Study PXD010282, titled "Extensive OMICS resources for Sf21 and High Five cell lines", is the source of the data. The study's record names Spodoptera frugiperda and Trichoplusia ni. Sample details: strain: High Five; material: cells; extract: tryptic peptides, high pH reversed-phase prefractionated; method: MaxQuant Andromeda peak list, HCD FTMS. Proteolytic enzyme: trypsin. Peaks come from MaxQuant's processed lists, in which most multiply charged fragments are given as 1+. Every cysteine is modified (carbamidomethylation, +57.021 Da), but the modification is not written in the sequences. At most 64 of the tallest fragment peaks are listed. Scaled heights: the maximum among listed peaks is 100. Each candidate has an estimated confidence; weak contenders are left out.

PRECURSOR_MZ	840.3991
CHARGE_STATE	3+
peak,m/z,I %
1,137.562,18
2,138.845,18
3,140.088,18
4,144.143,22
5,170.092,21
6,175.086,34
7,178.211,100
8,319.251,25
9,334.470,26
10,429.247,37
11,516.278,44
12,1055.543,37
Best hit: TSWNM[Oxidation]TENKVEQPLSNQSPANK, weak, 60%
Assigned peaks: 429.247 = y4 | 516.278 = y5 | 1055.543 = y10